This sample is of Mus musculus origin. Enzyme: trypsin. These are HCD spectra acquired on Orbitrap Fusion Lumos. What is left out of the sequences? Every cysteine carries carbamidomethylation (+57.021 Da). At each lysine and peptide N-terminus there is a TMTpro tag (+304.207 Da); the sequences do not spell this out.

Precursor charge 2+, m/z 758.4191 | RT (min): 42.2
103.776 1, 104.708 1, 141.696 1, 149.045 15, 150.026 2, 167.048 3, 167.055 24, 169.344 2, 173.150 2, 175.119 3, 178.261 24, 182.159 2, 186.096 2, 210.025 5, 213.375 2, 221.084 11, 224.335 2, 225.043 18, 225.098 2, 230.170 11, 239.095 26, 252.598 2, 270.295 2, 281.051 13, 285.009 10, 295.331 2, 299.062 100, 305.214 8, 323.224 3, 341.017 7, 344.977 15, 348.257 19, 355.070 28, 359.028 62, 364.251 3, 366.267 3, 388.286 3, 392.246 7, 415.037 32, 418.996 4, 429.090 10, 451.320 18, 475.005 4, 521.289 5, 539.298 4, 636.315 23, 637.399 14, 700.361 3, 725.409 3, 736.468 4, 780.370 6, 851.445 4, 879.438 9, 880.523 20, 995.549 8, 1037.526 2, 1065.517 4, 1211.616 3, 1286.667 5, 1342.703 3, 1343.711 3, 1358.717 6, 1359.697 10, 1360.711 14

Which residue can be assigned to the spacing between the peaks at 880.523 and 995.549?
The gap is 115.026, which matches asparagine (N) with deamidation, residue mass 115.027.

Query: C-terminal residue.
K, that is, lysine.

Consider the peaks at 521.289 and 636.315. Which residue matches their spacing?
That is a gap of 115.026, so it matches asparagine (N) with deamidation (residue mass 115.027).

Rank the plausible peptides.
SEN[+0.9840]GSVWK, confident

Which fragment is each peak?
305.21 is intact tag | 364.25 is a(1) | 392.25 is b(1) | 451.32 is y(1) | 521.29 is b(2) | 636.32 is b(3) | 637.40 is y(2) | 736.47 is y(3) | 780.37 is b(5) | 851.45 is a(6) | 879.44 is b(6) | 880.52 is y(5) | 995.55 is y(6) | 1037.53 is a(7) | 1065.52 is b(7)

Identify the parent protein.
Ankyrin-1 (Ank1, Q02357), residues 1007 to 1014.

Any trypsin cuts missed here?
It has none.

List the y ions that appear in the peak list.
y1, y2, y3, y5 and y6.